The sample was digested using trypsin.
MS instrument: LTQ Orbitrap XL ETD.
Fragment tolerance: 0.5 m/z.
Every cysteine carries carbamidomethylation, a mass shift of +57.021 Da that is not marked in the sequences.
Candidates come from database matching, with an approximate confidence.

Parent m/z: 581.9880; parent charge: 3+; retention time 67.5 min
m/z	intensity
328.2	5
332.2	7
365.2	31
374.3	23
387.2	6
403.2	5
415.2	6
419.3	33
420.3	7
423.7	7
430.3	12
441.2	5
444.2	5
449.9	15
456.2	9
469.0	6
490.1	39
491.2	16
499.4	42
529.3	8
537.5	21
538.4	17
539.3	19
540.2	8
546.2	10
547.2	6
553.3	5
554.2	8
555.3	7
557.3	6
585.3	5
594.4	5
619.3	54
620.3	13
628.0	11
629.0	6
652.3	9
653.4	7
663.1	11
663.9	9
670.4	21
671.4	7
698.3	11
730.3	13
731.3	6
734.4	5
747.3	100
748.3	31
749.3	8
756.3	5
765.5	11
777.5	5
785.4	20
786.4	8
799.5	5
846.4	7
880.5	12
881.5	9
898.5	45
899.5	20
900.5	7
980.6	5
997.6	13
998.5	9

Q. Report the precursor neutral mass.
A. Multiplying (m/z − 1.00728) by 3 gives a neutral mass of 1742.942 Da.

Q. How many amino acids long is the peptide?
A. 16 residues long.

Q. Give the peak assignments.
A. 332.2: y3; 419.3: y4; 490.1: y5; 619.3: y6; 747.3: y7; 374.3: y7(2+); 846.4: y8; 423.7: y8(2+); 594.4: y11(2+); 765.5: y14(2+); 444.2: b4; 557.3: b5; 670.4: b6; 785.4: b7; 898.5: b8; 449.9: b8(2+); 997.6: b9; 499.4: b9(2+); 628.0: b11(2+); 799.5: b15(2+); 730.3: y7-NH3; 539.3: b5-H2O; 652.3: b6-H2O; 880.5: b8-H2O; 980.6: b9-NH3; 420.3: y4 isotope; 491.2: y5 isotope; 540.2: b5-H2O isotope; 620.3: y6 isotope; 671.4: b6 isotope; 731.3: y7-NH3 isotope; 748.3: y7 isotope; 786.4: b7 isotope; 899.5: b8 isotope; 998.5: b9 isotope

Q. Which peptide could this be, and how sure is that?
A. LTQTILDLVQEASNAK
Confidence: 0.99
Also possible: none found

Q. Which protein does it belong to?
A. H/ACA ribonucleoprotein complex subunit 2 (ECC02_004702, A0A7J6Y7V0), residues 120 to 135 (shared; other genes: 1).

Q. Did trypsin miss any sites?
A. None.

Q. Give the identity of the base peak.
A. Peak at m/z 747.3, assigned y7: the last 7 residues (QEASNAK), charge 1+.